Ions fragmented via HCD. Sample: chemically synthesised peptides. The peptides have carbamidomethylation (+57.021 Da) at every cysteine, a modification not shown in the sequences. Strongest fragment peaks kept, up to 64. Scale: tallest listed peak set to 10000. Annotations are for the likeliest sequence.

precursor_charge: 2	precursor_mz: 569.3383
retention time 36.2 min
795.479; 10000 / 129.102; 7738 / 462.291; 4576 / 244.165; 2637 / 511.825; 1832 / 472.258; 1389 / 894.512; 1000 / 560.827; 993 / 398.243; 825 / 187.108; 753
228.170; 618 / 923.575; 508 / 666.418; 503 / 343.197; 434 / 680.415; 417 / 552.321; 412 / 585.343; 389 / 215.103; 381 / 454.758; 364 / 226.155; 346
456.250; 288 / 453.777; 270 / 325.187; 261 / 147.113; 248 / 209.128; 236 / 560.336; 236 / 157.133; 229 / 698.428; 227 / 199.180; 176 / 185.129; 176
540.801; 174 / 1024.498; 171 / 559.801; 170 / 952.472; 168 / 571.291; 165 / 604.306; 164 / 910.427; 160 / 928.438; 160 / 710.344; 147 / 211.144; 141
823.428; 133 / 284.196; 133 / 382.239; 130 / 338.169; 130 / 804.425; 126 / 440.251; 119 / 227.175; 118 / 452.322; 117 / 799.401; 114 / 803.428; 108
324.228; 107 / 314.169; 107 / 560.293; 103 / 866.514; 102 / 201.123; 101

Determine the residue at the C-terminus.
The residue is lysine (K).

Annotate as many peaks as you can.
795.479 [y7]; 129.102 [y1-H2O]; 462.291 [y8(2+)]; 244.165 [y2]; 511.825 [y9(2+)]; 472.258 [y4]; 894.512 [b8]; 560.827 [p-NH3(2+)]; 398.243 [y7(2+)]; 187.108 [a2]; 228.170 [int VK]; 923.575 [y8]; 666.418 [b6]; 343.197 [b3]; 552.321 [int PILPM]; 585.343 [y5]; 215.103 [b2]; 226.155 [y2-H2O]; 453.777 [y8-NH3(2+)]; 325.187 [b3-H2O]; 147.113 [y1]; 560.336 [p-H2O(2+)]; 698.428 [y6]; 199.180 [int IL-CO]; 211.144 [int PI]; 382.239 [b7(2+)]; 440.251 [b4]; 227.175 [int IL]; 452.322 [int KPIL]; 324.228 [int PIL]; 866.514 [a8]

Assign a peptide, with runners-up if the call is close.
{"DVKPILPMPK": "99%"}

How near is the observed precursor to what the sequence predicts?
Error -0.6 ppm vs. calculated m/z 569.3387.

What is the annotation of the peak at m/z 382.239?
The peak at m/z 382.239 is b7(2+): the first 7 residues (DVKPILP), charge 2+.